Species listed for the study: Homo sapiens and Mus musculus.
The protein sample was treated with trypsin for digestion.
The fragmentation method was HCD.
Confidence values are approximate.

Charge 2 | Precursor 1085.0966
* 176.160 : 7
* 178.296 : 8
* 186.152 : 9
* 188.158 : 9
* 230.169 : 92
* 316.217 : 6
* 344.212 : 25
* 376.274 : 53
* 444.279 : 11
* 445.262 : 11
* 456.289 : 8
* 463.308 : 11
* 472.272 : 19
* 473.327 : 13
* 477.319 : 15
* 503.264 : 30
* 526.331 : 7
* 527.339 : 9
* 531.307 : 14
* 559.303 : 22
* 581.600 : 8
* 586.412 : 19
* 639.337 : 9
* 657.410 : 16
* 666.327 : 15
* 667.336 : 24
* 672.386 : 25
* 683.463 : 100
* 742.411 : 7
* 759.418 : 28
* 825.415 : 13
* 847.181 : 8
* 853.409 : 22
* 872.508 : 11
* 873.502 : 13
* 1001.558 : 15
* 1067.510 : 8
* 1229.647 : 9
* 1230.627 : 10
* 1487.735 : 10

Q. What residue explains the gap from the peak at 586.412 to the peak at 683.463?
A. A residue mass of 97.053, that of proline (P), matches the observed gap of 97.051.

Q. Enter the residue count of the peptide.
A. Residue count: 15.

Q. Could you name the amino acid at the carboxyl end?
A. K, that is, lysine.

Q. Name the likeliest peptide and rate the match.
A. [TMT6plex]-NQSLSLQNDQEPPLK[TMT6plex] [high]

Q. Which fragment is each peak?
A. 376.274 -> y1 | 586.412 -> y3 | 683.463 -> y4 | 344.212 -> b1 | 472.272 -> b2 | 559.303 -> b3 | 672.386 -> b4 | 759.418 -> b5 | 872.508 -> b6 | 316.217 -> a1 | 444.279 -> a2 | 531.307 -> a3 | 230.169 -> whole tag